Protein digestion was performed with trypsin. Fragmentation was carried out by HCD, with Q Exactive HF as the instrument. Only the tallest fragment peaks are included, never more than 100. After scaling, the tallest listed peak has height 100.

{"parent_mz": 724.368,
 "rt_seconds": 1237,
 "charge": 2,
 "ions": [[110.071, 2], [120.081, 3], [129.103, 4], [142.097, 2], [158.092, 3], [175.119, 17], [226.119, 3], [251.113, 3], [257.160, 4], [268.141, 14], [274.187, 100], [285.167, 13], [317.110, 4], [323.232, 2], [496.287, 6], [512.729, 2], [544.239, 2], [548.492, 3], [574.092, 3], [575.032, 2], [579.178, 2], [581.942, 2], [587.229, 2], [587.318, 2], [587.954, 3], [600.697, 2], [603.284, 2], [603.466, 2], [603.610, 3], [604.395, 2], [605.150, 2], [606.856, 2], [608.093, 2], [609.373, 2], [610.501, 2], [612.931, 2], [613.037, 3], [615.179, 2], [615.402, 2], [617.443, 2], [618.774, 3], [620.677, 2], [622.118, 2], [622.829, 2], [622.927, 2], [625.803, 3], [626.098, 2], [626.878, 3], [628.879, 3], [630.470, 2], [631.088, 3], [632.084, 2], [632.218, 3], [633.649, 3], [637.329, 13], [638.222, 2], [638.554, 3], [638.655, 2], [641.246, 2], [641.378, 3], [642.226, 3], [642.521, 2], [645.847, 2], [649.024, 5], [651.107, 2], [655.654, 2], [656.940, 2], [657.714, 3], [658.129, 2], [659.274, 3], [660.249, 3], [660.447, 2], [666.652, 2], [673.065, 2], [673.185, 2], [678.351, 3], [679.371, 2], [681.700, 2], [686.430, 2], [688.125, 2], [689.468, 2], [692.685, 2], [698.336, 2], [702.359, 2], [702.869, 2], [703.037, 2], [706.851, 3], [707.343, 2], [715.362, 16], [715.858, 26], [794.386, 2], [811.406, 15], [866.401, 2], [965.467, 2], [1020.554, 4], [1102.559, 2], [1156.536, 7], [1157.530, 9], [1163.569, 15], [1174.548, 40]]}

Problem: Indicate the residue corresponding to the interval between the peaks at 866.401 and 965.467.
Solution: Spacing 99.066 -> valine (V), residue mass 99.068.

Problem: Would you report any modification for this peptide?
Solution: No, none to report.

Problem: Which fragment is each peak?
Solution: y2 (274.19) | b10 (1174.55) | p-NH3(2+) (715.86) | y1 (175.12) | p-H2O(2+) (715.36) | y10 (1163.57) | b7 (811.41) | b2-NH3 (268.14) | y5 (637.33) | b2 (285.17) | b10-NH3 (1157.53) | b10-H2O (1156.54) | y2-NH3 (257.16) | imm(F) (120.08) | y1-NH3 (158.09) | y7 (866.40) | b7-NH3 (794.39) | y8 (965.47)

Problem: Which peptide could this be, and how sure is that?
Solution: QRPTVNDTFDVR, firm, 99%